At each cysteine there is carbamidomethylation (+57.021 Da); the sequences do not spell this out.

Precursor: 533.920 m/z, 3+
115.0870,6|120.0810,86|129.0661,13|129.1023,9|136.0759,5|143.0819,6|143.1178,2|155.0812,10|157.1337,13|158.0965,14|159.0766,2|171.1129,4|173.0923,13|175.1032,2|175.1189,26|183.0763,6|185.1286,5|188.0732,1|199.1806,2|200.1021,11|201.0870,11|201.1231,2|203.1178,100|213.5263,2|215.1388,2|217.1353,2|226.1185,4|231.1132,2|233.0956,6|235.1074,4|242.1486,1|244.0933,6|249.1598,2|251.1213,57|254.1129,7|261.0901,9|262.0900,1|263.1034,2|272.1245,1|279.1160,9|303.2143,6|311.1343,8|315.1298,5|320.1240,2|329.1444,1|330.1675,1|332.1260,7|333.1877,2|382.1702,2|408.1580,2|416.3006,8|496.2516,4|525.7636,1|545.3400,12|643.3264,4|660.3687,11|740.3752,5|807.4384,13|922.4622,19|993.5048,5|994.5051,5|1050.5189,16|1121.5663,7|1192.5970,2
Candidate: FMEAAGADFDELKR - very high
Modified residues: none
Calculated monoisotopic mass: 1598.7399 Da
Intensity explained: 65%
Bond coverage: 12 of 13
Stretches of unproven order: F1-M2
Peak annotations: 115.0870 [int. AA-28] | 120.0810 [imm F] | 129.0661 [int. AG] | 143.0819 [int. AA] | 173.0923 [int. EA-28] | 175.1189 [y1] | 183.0763 [int. EA-18] | 200.1021 [int. AAG] | 201.0870 [int. EA] | 233.0956 [int. ME-28] | 235.1074 [int. DF-28] | 244.0933 [int. GAD] | 251.1213 [a2] | 254.1129 [int. EAA-18] | 261.0901 [int. ME] | 263.1034 [int. DF] | 272.1245 [int. EAA] | 279.1160 [b2] | 303.2143 [y2] | 315.1298 [int. AGAD] | 329.1444 [int. EAAG] | 332.1260 [int. MEA] | 408.1580 [b3] | 416.3006 [y3] | 525.7636 [y9^2] | 545.3400 [y4] | 660.3687 [y5] | 807.4384 [y6] | 922.4622 [y7] | 993.5048 [y8] | 994.5051 [y8 M+1] | 1050.5189 [y9] | 1121.5663 [y10] | 1192.5970 [y11]

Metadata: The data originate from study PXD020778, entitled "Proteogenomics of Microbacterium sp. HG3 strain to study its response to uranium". Sampled organism(s): Microbacterium sp. Experimental condition: strain: HG3. The protease here was trypsin. MS used: Q Exactive HF.